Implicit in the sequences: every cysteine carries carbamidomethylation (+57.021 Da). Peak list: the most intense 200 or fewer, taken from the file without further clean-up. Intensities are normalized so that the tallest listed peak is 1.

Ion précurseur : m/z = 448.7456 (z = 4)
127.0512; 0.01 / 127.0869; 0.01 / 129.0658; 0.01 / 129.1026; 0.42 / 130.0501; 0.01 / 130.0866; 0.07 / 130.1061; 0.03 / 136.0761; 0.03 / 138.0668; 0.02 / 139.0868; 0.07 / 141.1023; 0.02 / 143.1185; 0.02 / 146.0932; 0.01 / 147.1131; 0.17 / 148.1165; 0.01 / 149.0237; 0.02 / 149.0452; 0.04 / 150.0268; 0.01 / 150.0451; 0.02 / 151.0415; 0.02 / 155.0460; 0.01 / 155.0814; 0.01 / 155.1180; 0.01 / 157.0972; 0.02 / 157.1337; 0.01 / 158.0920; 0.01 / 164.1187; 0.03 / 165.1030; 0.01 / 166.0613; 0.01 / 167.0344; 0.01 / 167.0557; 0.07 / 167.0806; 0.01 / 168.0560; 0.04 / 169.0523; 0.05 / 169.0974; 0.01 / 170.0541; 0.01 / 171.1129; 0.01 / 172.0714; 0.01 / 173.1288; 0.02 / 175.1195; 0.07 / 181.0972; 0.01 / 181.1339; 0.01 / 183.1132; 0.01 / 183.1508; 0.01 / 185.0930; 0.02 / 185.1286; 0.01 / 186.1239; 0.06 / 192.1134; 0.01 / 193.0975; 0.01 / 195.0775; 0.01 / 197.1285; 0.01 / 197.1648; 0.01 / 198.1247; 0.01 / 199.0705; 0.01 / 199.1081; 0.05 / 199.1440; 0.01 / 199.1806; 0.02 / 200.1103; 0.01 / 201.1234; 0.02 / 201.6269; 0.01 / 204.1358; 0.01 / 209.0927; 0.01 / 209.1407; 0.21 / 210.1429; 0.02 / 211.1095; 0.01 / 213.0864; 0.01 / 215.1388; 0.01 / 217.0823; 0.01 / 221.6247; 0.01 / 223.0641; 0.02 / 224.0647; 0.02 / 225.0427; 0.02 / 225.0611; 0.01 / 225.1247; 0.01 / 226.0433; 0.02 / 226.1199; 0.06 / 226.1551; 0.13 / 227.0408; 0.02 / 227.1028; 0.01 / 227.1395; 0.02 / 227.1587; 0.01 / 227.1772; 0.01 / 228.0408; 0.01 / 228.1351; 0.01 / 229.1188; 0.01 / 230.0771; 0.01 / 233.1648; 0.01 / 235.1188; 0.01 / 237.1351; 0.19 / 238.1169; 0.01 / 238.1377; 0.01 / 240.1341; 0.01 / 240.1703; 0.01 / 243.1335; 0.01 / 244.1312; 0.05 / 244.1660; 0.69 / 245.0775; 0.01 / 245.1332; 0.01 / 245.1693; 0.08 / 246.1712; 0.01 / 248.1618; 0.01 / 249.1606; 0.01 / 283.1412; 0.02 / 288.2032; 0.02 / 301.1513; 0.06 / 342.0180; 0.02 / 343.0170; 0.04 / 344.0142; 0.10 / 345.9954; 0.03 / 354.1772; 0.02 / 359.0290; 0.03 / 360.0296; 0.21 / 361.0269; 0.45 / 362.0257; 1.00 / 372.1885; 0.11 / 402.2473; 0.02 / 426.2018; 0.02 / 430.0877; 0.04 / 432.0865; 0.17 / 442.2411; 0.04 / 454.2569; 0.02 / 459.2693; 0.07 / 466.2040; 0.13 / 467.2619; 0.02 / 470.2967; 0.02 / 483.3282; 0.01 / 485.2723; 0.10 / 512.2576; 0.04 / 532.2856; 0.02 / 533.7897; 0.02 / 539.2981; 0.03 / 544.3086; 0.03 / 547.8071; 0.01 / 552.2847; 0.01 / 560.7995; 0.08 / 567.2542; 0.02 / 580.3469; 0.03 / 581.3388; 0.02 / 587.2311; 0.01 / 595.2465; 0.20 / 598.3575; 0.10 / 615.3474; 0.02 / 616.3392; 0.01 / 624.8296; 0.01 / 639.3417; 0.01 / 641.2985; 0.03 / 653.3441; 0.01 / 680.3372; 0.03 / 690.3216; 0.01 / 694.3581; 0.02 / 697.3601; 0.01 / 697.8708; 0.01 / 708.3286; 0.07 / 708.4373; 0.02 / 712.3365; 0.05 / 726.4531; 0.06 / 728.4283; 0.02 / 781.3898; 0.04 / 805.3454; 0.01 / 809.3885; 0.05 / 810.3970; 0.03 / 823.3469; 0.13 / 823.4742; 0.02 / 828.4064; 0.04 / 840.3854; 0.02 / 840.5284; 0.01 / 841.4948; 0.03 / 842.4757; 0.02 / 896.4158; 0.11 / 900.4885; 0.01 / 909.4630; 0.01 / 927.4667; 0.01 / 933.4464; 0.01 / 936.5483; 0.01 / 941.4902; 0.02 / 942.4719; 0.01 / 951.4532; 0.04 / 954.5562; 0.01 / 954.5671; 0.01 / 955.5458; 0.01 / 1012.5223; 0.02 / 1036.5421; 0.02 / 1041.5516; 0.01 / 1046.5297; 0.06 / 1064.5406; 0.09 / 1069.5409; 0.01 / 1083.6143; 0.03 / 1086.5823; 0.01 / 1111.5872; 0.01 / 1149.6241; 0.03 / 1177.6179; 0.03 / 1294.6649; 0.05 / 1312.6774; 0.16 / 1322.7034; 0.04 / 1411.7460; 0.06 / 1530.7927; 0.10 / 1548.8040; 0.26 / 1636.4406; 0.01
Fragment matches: 147.11 (y1), 244.17 (y2), 544.31 (y5), 615.35 (y6), 728.43 (y7), 237.14 (b2), 466.20 (b5), 595.25 (b6), 708.33 (b7), 823.35 (b8), 951.45 (b9), 1064.54 (b10), 1177.62 (b11), 624.83 (b12^2+), 653.34 (b13^2+), 1548.80 (b15), 129.10 (y1-H2O), 130.09 (y1-NH3), 226.16 (y2-H2O), 227.14 (y2-NH3), 690.32 (b7-H2O), 805.35 (b8-H2O), 933.45 (b9-H2O), 1046.53 (b10-H2O), 1530.79 (b15-H2O), 209.14 (a2), 567.25 (a6), 680.34 (a7), 1036.54 (a10), 1149.62 (a11), 230.08 (int GGD), 301.15 (int GKD), 372.19 (int AGKD), 470.30 (int LDKL), 130.11 (y1-H2O isotope), 148.12 (y1 isotope), 210.14 (a2 isotope), 238.14 (b2 isotope), 245.17 (y2 isotope), 246.17 (y2 2nd isotope)
Peptide candidates:
1) HVGGDELDKLLAGKDPK (confidence 0.99)
Intensity explained: 41% | Bonds covered: 12 of 16 | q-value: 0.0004 | Organism: Enterobacter cloacae | Observed mass: 1790.953 Da

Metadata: Sample organism: Enterobacter cloacae. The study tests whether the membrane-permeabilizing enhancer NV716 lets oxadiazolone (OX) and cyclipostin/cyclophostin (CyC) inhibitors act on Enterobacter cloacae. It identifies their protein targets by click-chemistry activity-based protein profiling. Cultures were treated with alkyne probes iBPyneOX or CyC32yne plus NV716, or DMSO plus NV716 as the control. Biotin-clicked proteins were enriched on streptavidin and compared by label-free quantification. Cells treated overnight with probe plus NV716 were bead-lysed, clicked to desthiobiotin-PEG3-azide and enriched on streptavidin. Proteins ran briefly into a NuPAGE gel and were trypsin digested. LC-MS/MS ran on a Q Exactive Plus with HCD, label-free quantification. The sample: strain: ATCC 23355; material: cell lysate; extract: streptavidin enrichment of click-labelled proteins. The sample was digested using trypsin. Source instrument: Q Exactive Plus. Fragment m/z values are singly charged equivalents where a charge could be assigned, and as recorded otherwise.